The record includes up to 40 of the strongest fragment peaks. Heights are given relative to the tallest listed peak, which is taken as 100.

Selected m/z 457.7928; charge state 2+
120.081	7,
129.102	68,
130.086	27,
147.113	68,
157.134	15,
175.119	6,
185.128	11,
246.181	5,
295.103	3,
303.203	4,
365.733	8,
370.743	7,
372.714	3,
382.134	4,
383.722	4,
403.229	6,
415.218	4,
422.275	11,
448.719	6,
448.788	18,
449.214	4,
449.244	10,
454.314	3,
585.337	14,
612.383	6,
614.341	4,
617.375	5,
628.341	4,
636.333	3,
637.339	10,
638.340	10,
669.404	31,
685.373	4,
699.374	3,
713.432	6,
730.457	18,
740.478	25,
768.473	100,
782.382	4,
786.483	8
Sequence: ALLRASGVK (99%)
Modified residues: none
Chemical formula: C40H75N13O11
Monoisotopic mass: 913.5709 Da
Mass error: +0.2 ppm
Bonds covered: 7 of 8
Annotation:
147.11	y1
246.18	y2
303.20	y3
617.38	y6
730.46	y7
365.73	y7²⁺
422.28	y8²⁺
185.13	b2
454.31	b4
612.38	b6
669.40	b7
768.47	b8
129.10	y1-H2O
130.09	y1-NH3
713.43	y7-NH3
157.13	a2
740.48	a8
448.79	precursor-H2O²⁺

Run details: The sample: run type: standard. Acquired with HCD fragmentation. Source: synthetic peptides.